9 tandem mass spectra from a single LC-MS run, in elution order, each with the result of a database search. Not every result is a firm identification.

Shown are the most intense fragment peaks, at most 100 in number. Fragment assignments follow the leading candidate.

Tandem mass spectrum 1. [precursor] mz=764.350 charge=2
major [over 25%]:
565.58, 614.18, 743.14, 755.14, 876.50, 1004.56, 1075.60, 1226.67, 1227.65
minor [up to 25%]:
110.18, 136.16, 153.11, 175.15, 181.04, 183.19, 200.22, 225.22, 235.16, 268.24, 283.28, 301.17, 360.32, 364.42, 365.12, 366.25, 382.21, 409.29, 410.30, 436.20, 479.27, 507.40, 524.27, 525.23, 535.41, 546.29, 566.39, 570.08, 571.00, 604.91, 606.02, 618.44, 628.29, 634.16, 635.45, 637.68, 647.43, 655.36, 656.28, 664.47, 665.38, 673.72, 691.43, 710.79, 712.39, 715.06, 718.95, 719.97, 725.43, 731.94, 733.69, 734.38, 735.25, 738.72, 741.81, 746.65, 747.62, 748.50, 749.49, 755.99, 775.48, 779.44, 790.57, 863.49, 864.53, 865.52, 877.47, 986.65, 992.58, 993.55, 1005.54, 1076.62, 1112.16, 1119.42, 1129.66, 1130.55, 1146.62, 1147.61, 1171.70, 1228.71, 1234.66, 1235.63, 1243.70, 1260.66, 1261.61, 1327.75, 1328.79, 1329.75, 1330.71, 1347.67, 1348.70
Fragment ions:
175.15 → y1
409.29 → y3
635.45 → y5
864.53 → y8
993.55 → y9
565.58 → y10^2+
1227.65 → y11
614.18 → y11^2+
1328.79 → y12
200.22 → b2
301.17 → b3
535.41 → b5
664.47 → b6
779.44 → b7
1119.42 → b11
618.44 → y5-NH3
719.97 → y13-H2O^2+
183.19 → b2-NH3
283.28 → b3-H2O
647.43 → b6-NH3
876.50 → b9-NH3
507.40 → a5
110.18 → imm(H)
665.38 → b6 13C
877.47 → b9-NH3 13C
1228.71 → y11 13C
1329.75 → y12 13C
Candidates, best first:
  AQTPHEDGGPQ(deam)PHR	0.45

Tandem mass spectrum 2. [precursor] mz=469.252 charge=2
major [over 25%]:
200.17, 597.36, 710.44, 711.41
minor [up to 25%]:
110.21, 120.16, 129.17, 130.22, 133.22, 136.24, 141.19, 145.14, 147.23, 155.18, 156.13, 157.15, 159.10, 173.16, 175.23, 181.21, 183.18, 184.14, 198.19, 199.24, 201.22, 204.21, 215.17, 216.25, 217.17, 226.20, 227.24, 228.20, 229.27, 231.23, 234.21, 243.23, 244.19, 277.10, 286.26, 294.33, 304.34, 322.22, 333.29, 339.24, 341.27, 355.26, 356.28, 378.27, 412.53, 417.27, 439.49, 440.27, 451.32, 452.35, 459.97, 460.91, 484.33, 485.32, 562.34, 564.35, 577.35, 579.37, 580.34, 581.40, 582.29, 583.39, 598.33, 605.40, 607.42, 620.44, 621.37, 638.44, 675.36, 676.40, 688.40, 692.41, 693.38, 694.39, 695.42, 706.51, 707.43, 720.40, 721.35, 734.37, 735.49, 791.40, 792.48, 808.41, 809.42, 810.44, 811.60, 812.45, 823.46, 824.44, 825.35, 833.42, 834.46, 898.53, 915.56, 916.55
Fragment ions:
147.23 → y1
204.21 → y2
355.26 → y3
484.33 → y4
597.36 → y5
710.44 → y6
823.46 → y7
228.20 → b2
341.27 → b3
734.37 → b6
791.40 → b7
129.17 → y1-H2O
579.37 → y5-H2O
580.34 → y5-NH3
692.41 → y6-H2O
693.38 → y6-NH3
200.17 → a2
485.32 → y4 13C
581.40 → y5-NH3 13C
598.33 → y5 13C
694.39 → y6-NH3 13C
711.41 → y6 13C
824.44 → y7 13C
Candidates, best first:
  NIILEEGK plus a sodium ion in place of a proton (+21.982 Da), site not determined	0.90
From protein: Cofilin-1 (CFL1, P23528); Protein's organism: Homo sapiens

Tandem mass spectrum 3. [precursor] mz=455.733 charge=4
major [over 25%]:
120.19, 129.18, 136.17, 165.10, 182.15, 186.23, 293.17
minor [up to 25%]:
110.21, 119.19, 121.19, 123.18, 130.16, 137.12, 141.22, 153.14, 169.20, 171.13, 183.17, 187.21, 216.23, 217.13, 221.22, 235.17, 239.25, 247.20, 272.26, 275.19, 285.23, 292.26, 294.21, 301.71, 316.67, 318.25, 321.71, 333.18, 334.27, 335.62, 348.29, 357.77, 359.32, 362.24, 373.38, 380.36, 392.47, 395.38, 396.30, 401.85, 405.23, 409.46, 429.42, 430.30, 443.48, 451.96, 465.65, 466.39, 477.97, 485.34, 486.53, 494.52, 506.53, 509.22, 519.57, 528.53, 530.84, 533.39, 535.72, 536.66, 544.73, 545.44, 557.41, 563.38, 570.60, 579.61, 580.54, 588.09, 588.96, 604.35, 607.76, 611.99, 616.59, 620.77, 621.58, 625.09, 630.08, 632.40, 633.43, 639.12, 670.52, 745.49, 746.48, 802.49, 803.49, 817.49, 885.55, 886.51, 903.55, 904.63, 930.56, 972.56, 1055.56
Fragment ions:
182.15 → y1
186.23 → b2
533.39 → b5
670.52 → b6
335.62 → b6^2+
817.49 → b7
409.46 → b7^2+
930.56 → b8
465.65 → b8^2+
494.52 → b9^2+
544.73 → b10^2+
165.10 → y1-NH3
293.17 → y2-NH3
485.34 → b9-H2O^2+
630.08 → b12-H2O^2+
110.21 → imm(H)
120.19 → imm(F)
136.17 → imm(Y)
Candidates, best first:
  GKPIHHFLGTSTFSQY	0.99
PTMs: none; From protein: All-trans-retinol dehydrogenase [NAD(+)] ADH1B (ADH1B, P00325); Protein's organism: Homo sapiens; Order taken from the database: G1-K2, P3-H5, S11-Q15

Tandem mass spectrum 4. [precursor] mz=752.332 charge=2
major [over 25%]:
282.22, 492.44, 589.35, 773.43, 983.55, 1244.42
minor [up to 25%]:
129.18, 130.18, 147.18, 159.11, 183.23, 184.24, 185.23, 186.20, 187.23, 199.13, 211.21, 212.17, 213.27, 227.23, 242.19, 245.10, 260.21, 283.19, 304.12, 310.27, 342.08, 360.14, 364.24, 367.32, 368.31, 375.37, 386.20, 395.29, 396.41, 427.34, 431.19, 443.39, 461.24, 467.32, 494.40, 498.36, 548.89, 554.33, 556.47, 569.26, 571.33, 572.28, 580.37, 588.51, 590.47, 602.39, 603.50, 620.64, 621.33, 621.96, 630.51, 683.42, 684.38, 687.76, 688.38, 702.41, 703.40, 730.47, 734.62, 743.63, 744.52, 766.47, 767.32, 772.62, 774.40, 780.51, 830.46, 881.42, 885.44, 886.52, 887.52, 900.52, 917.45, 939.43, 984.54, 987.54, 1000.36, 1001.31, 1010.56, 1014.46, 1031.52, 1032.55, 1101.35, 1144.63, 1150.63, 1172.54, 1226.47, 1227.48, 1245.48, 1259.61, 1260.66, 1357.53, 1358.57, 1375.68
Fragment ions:
147.18 → y1
260.21 → y2
1031.52 → y9
630.51 → y11^2+
360.14 → b3
1244.42 → b11
129.18 → y1-H2O
227.23 → b2-H2O
342.08 → b3-H2O
1226.47 → b11-H2O
743.63 → precursor-H2O^2+
1032.55 → y9 13C
1245.48 → b11 13C
Candidates, best first:
  EDDLNSFNATDLK and a sodium ion in place of a proton (+21.982 Da), position not fixed by the fragments	0.40

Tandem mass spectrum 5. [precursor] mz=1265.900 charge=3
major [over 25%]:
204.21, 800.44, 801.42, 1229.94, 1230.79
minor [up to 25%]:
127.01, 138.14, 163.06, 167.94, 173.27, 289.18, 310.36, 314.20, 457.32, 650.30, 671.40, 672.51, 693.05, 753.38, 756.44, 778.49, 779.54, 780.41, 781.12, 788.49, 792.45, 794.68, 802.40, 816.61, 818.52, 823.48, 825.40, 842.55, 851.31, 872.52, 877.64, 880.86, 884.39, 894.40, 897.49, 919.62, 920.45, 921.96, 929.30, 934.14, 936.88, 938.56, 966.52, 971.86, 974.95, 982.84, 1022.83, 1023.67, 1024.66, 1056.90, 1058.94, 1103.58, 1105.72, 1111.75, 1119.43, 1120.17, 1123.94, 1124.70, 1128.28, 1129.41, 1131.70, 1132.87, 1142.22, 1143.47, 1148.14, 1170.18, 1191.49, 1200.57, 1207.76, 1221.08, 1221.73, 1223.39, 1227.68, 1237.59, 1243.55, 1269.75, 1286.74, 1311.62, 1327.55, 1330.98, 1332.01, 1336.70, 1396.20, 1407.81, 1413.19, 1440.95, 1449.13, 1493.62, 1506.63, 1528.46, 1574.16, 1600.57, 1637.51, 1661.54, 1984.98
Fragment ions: none made
Candidates, best first: no confident match

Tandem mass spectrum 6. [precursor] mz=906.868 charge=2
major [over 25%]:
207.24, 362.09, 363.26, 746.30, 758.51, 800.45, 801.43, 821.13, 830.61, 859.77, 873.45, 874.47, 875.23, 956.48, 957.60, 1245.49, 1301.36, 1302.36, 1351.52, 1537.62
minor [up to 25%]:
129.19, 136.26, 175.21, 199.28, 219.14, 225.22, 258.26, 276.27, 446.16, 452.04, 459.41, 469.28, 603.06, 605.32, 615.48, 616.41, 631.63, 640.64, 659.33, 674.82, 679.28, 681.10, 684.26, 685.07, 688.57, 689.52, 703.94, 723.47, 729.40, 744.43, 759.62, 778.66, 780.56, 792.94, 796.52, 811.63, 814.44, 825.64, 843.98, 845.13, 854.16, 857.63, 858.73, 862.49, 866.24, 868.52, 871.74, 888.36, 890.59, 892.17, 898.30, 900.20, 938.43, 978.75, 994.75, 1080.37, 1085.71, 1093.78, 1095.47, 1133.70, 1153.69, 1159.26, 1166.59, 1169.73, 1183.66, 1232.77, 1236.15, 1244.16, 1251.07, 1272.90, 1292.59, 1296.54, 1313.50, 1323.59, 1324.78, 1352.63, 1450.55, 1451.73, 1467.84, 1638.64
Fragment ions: none made
Candidates, best first: none found

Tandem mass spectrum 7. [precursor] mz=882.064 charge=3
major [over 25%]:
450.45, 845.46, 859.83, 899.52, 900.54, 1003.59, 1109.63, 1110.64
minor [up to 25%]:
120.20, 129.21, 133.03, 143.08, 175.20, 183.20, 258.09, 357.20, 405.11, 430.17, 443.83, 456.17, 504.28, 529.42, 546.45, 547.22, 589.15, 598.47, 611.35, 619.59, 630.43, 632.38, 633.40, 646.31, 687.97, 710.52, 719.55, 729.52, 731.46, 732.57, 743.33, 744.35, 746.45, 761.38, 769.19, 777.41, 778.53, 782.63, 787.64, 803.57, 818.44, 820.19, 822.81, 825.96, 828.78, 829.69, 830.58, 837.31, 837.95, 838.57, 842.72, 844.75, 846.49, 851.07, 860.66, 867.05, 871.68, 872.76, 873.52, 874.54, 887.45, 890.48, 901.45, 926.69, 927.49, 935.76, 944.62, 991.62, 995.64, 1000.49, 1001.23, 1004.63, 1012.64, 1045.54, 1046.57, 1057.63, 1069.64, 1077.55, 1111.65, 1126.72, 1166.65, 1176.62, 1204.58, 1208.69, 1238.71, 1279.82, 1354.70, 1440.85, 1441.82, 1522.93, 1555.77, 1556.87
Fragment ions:
175.20 → y1
546.45 → y4
731.46 → y5
899.52 → y7
450.45 → y7^2+
1012.64 → y8
1109.63 → y9
1238.71 → y10
1440.85 → y12
1555.77 → y13
871.68 → y14^2+
935.76 → y15^2+
743.33 → y18^3+
143.08 → b2
258.09 → b3
1204.58 → b10
873.52 → b15^2+
995.64 → y8-NH3
646.31 → b6 or b11^2+
732.57 → y5 13C
900.54 → y7 13C
1110.64 → y9 13C
1441.82 → y12 13C
Candidates, best first:
  AADC(cam)EVEQWDSDEPIPAK(cam)ELER	0.75

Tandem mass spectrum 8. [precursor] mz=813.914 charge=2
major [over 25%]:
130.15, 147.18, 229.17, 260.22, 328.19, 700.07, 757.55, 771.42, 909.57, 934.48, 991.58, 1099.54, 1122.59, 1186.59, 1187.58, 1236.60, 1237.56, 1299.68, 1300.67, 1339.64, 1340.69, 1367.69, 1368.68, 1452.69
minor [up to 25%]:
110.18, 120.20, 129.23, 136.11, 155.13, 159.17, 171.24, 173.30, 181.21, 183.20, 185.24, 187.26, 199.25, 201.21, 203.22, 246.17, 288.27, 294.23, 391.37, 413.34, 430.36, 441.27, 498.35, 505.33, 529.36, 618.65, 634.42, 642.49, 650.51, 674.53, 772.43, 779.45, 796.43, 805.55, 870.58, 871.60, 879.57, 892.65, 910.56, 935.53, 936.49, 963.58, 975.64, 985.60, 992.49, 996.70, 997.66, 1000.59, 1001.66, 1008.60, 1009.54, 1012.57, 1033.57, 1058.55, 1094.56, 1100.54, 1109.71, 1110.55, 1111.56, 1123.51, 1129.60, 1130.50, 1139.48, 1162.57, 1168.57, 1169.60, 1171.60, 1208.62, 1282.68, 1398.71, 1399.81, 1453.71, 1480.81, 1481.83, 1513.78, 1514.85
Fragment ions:
147.18 → y1
260.22 → y2
391.37 → y3
505.33 → y4
985.60 → y8
1099.54 → y9
1186.59 → y10
1299.68 → y11
650.51 → y11^2+
1398.71 → y12
700.07 → y12^2+
1513.78 → y13
757.55 → y13^2+
229.17 → b2
328.19 → b3
441.27 → b4
642.49 → b6
779.45 → b7
991.58 → b9
1122.59 → b10
1236.60 → b11
1367.69 → b12
1480.81 → b13
129.23 → y1-H2O
130.15 → y1-NH3
1168.57 → y10-H2O
1169.60 → y10-NH3
1282.68 → y11-NH3
201.21 → a2
413.34 → a4
963.58 → a9
992.49 → b9 13C
1100.54 → y9 13C
1123.51 → b10 13C
1187.58 → y10 13C
1237.56 → b11 13C
1300.67 → y11 13C
1368.68 → b12 13C
1399.81 → y12 13C
1481.83 → b13 13C
1514.85 → y13 13C
Candidates, best first:
  LDVLSNDLVMNMLK with a sodium ion in place of a proton (+21.982 Da) (unlocalised)	0.90
From protein: Fructose-1,6-bisphosphatase 1 (FBP1, P09467); Protein's organism: Homo sapiens

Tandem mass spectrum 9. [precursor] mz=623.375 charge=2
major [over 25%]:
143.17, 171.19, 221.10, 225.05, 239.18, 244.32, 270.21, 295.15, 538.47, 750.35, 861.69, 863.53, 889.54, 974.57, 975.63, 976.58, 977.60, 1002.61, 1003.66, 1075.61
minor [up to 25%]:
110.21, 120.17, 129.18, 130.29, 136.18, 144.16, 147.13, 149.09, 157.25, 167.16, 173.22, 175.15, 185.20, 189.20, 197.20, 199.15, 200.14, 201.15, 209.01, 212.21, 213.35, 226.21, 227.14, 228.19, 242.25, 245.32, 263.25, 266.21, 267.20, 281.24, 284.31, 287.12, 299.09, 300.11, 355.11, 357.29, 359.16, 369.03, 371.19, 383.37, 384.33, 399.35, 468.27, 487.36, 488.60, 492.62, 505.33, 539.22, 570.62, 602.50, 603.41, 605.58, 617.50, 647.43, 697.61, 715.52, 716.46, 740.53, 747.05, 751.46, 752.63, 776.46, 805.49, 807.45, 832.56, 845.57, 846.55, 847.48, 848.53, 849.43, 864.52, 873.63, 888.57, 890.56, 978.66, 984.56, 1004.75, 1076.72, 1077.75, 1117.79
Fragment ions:
147.13 → y1
244.32 → y2
357.29 → y3
750.35 → y6
863.53 → y7
976.58 → y8
1075.61 → y9
538.47 → y9^2+
171.19 → b2
270.21 → b3
383.37 → b4
647.43 → b6
776.46 → b7
889.54 → b8
1002.61 → b9
129.18 → y1-H2O
984.56 → b9-H2O
143.17 → a2
242.25 → a3
751.46 → y6 13C
864.52 → y7 13C
890.56 → b8 13C
977.60 → y8 13C
1003.66 → b9 13C
1076.72 → y9 13C
Candidates, best first:
  GIVLLEELLPK + a sodium ion in place of a proton (+21.982 Da) (site open)	0.90
From protein: Mitochondrial fission 1 protein (FIS1, Q9Y3D6); Protein's organism: Homo sapiens

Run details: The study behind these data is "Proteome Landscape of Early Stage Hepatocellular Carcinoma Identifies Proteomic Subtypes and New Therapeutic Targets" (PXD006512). This one is from Homo sapiens. Cleaved with trypsin. Mass spectrometer Orbitrap Fusion, fragmentation HCD. Fragments were measured at unit resolution, so match them within 0.5 m/z.